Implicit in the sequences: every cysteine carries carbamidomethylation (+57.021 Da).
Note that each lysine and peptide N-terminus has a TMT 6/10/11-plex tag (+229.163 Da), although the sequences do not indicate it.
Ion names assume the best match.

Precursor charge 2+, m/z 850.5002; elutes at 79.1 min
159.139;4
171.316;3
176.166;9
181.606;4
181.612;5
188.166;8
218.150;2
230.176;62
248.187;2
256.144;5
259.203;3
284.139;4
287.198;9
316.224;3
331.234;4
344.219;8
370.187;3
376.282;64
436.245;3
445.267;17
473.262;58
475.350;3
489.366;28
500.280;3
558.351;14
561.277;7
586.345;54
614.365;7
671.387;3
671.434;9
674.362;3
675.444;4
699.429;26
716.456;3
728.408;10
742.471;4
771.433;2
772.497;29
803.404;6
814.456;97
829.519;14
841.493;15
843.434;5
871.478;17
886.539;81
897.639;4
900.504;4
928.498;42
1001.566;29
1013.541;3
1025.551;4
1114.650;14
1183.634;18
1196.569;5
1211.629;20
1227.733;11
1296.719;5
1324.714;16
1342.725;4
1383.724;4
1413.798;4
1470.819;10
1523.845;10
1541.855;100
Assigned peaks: y1 +K (376.282), y2 +L (489.366), y3 +W (675.444), y4 +P (772.497), y5 +G (829.519), y6 +G (886.539), y7 +D (1001.566), y8 +I (1114.650), y9 +L (1227.733), y9^2 (614.365), y11 +GE (1413.798), b1 +G (287.198), b2 +G (344.219), b3 +E (473.262), b4 +L (586.345), b5 +I (699.429), b6 +D (814.456), b7 +G (871.478), b8 +G (928.498), b9 +P (1025.551), b10 +W (1211.629), b11 +L (1324.714), a1 (259.203), a2 (316.224), a3 (445.267), a4 (558.351), a5 (671.434), a8 (900.504), a10 (1183.634), a11 (1296.719), precursor-18^2 (841.493), internal PW-28 (256.144), internal PW (284.139)
Likeliest peptide: GGELIDGGPWLK
Match confidence: firm
Mods: only the fixed ones
Formula: C73[13C]8H128N16[15N]2O21
Mass error: +8.7 ppm
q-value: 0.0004
Protein match: Isocitrate dehydrogenase [NADP] (icd, P08200)
Location: 254-265
Species: Escherichia coli
Residues whose order the peaks leave open: none

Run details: Sample organism: Escherichia coli. Conditions of this sample: strain: DH5-alpha; material: cell lysate digest; medium: LB broth. The proteins were cleaved with trypsin. Acquisition: HCD on Orbitrap Fusion.